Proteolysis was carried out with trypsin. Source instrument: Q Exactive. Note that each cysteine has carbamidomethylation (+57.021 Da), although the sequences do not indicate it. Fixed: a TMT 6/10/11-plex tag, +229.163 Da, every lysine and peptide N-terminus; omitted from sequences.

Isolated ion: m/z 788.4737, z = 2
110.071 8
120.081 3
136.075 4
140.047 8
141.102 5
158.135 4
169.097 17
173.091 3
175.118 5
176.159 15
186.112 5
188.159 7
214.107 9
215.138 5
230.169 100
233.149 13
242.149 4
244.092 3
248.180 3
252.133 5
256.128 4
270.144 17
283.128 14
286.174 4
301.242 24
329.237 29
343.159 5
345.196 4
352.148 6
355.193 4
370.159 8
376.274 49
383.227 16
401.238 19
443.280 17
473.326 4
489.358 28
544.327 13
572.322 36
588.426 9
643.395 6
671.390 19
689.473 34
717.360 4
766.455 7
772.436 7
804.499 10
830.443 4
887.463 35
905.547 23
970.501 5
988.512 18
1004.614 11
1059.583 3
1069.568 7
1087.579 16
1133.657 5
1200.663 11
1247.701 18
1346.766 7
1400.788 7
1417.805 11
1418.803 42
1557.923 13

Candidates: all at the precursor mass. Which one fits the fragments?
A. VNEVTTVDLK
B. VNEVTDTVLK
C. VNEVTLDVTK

Option B, VNEVTDTVLK.

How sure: 99%
Fragment annotation: tag ion (230.169) | internal NE (244.092) | a1 (301.242) | b1 (329.237) | internal NEV (343.159) | y1 (376.274) | b2 (443.280) | y2 (489.358) | a3 (544.327) | b3 (572.322) | y3 (588.426) | a4 (643.395) | b4 (671.390) | y4 (689.473) | b5 (772.436) | y5 (804.499) | b6 (887.463) | y6 (905.547) | b7-H2O (970.501) | b7 (988.512) | y7 (1004.614) | a8 (1059.583) | b8-H2O (1069.568) | b8 (1087.579) | y8 (1133.657) | b9 (1200.663) | y9 (1247.701)